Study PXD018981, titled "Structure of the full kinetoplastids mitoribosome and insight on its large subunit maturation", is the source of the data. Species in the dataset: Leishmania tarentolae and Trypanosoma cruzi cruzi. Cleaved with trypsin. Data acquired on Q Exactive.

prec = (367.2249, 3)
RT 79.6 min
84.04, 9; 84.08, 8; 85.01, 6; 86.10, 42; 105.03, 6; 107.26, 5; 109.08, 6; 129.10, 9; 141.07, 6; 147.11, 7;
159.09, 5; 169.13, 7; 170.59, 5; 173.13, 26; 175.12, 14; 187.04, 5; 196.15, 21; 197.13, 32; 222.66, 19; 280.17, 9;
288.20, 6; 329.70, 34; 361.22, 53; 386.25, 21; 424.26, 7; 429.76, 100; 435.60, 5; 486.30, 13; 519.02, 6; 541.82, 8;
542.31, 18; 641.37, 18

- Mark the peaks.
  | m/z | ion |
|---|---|
| 175.12 | y1 +R |
| 288.20 | y2 +L |
| 222.66 | y3^2 +R |
| 280.17 | y4^2 +D |
| 329.70 | y5^2 +V |
| 386.25 | y6^2 +L |
| 429.76 | y7^2 +S |
| 486.30 | y8^2 +L |
| 542.31 | y4-NH3 |
| 641.37 | y5-NH3 |
| 424.26 | b4-H2O |
| 361.22 | p-H2O^3 |
| 84.04 | immonium Q-NH3 |
| 86.10 | immonium L/I |

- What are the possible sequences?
  1. QLSLVDRLR 0.99

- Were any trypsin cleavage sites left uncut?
  No cut occurred after R7, so the count is 1.

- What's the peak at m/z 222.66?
  That peak, m/z 222.66, is y3^2: the last 3 residues (RLR), charge 2+.

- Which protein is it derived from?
  Uncharacterized protein (ECC02_000713, A0A7J6YHU4, Trypanosoma cruzi), residues 105 to 113; the same sequence is also encoded elsewhere (other genes: 3).